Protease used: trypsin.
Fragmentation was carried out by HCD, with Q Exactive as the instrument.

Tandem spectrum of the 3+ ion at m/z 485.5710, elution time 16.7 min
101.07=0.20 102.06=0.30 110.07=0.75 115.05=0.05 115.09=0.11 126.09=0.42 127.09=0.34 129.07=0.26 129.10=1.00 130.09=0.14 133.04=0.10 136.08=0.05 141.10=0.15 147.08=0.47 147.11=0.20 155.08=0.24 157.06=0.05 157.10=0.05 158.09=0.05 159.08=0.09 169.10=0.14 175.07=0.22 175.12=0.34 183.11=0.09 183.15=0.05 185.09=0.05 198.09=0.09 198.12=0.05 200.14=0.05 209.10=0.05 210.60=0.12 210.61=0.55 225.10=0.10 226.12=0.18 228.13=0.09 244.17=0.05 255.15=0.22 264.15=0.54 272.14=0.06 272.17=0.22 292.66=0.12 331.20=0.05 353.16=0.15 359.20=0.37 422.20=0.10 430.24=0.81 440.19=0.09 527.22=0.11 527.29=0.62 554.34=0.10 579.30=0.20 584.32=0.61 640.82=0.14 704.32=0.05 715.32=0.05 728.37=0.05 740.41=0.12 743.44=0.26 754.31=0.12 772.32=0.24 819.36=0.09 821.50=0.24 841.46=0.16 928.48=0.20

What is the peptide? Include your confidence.
SSSGAHSTGVGPASPR (99%)

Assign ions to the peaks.
101.07 internal-GA-CO, 110.07 H immonium, 127.09 internal-GP-CO, 129.07 internal-GA, 129.10 internal-GV-CO, 141.10 internal-PA-CO, 147.08 a(2), 155.08 internal-GP, 157.06 b(2)-H2O, 157.10 internal-GV, 158.09 y(1)-NH3, 159.08 internal-TG, 169.10 internal-PA, 175.07 b(2), 175.12 y(1), 185.09 internal-SP, 209.10 internal-AH, 225.10 internal-HS, 226.12 internal-GPA, 255.15 y(2)-NH3, 264.15 y(5)++, 272.17 y(2), 292.66 y(6)++, 353.16 internal-SGAH, 359.20 y(3), 430.24 y(4), 527.22 b(6), 527.29 y(5), 584.32 y(6), 640.82 y(14)++, 740.41 y(8), 754.31 b(9)-H2O, 772.32 b(9), 841.46 y(9), 928.48 y(10)

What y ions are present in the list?
y1, y2, y3, y4, y5, y6, y8, y9, y10 and y14.